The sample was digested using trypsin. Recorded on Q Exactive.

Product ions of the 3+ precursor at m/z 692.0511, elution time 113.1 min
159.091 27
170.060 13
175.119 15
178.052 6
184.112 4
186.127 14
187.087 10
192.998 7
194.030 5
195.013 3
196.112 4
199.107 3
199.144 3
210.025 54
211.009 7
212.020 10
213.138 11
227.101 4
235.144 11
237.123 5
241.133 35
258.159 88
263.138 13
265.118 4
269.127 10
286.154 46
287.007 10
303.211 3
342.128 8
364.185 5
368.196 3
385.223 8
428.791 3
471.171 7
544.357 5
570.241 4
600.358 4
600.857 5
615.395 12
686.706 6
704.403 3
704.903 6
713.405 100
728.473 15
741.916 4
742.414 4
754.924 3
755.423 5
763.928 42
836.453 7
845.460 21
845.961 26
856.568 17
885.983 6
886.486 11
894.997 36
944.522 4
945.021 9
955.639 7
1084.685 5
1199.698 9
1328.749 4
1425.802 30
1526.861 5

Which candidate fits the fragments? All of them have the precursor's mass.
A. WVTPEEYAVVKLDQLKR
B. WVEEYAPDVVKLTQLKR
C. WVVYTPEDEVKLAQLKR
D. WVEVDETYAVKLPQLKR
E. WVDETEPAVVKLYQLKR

C
b and y ions with a match: 6 for A, 6 for B, 21 for C, 6 for D and 6 for E.

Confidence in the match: 0.99
Labelled peaks:
ion	m/z
y1	175.119
y2	303.211
y4	544.357
y5	615.395
y6	728.473
y7	856.568
y7++	428.791
y8	955.639
y9	1084.685
y10	1199.698
y10++	600.358
y11	1328.749
y12	1425.802
y12++	713.405
y13	1526.861
y13++	763.928
y14++	845.460
y15++	894.997
y16++	944.522
b2	286.154
b3	385.223
y12-H2O++	704.403
y12-NH3++	704.903
y13-H2O++	754.924
y13-NH3++	755.423
y14-H2O++	836.453
y15-H2O++	885.983
y15-NH3++	886.486
a2	258.159
int(TP)	199.107
int(VV)	199.144
int(PE)	227.101
int(VY-CO)	235.144
int(YT-CO)	237.123
int(VY)	263.138
int(YT)	265.118
int(PED)	342.128
int(VYT)	364.185
int(PEDE)	471.171
int(PEDEV)	570.241
imm(W)	159.091
y10++ isotope	600.857
y14++ isotope	845.961